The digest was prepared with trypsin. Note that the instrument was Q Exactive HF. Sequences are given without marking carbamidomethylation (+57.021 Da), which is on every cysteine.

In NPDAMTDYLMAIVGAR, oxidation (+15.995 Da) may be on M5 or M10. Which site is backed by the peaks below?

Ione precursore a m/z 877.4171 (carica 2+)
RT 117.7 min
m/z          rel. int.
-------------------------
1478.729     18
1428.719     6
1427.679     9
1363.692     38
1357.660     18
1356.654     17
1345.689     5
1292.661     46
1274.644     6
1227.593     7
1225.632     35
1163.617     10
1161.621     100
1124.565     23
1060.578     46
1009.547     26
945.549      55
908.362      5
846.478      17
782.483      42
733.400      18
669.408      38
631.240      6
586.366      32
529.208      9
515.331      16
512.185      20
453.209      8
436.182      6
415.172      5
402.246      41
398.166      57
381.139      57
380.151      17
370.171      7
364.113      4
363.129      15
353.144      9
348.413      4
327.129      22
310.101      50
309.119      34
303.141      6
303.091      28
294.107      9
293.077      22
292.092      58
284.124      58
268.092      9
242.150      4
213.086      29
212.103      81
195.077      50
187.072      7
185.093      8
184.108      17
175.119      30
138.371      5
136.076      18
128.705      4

It is on M10, making the peptide NPDAMTDYLM(+15.99)AIVGAR. A fit to y9 at 1009.547, y10 at 1124.565 and y11 at 1225.632 is obtained with M10 and not with M5.

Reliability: secure
Explained peaks: Imm-Y at 136.076 | y1 at 175.119 | a2 at 184.108 | int. PD-CO at 185.093 | int. DA at 187.072 | b2-NH3 at 195.077 | b2 at 212.103 | int. PD at 213.086 | int. PDA at 284.124 | b3-H2O at 309.119 | b3-NH3 at 310.101 | b3 at 327.129 | a4 at 370.171 | b4-H2O at 380.151 | b4-NH3 at 381.139 | b4 at 398.166 | y4 at 402.246 | b5-NH3 at 512.185 | y5 at 515.331 | b5 at 529.208 | y6 at 586.366 | int. PDAMTD at 631.240 | y7-CH4SO at 669.408 | y7 at 733.400 | y8-CH4SO at 782.483 | y8 at 846.478 | y9-CH4SO at 945.549 | y9 at 1009.547 | y10-CH4SO at 1060.578 | y10 at 1124.565 | y11-CH4SO at 1161.621 | y11 at 1225.632 | y12-CH4SO at 1292.661 | y12 at 1356.654 | y12 13C at 1357.660 | y13 at 1427.679 | y14-CH4SO at 1478.729